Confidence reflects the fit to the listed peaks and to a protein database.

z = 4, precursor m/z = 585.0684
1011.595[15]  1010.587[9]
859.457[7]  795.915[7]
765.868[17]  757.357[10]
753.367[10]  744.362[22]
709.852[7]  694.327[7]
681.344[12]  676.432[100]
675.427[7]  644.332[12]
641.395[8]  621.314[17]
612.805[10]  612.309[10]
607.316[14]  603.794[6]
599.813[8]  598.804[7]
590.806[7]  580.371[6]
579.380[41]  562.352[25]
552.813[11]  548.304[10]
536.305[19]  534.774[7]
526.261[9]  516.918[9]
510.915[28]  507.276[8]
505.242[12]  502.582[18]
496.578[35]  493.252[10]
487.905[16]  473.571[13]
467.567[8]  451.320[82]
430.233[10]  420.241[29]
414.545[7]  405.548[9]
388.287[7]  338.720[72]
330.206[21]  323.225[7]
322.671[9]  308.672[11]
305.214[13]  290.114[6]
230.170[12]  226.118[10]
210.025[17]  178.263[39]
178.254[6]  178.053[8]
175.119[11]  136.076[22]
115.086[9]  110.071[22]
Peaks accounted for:
451.320	y1
579.380	y2
676.432	y3
338.720	y3++
420.241	b1
507.276	b2
644.332	b3
322.671	b3++
621.314	b8++
414.545	b8+++
487.905	b10+++
516.918	b11+++
562.352	y2-NH3
330.206	y3-NH3++
493.252	b6-H2O++
612.309	b8-H2O++
612.805	b8-NH3++
694.327	b9-NH3++
765.868	b11-H2O++
226.118	PQ internal
110.071	imm(H)
136.076	imm(Y)
305.214	cleaved tag
Leading candidate: [+304.2071]-DSHTR[+0.9840]TTHYGSLPQK[+304.2071]
Probability correct: 70%
Other contenders: anything else (30%)

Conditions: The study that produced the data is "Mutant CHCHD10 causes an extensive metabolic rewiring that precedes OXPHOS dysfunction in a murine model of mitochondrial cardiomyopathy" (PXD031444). Sample source (organism): Mus musculus. Experimental condition: material: heart. Proteins were subjected to digestion with trypsin. The instrument in this experiment was Orbitrap Fusion Lumos; ions were fragmented by HCD.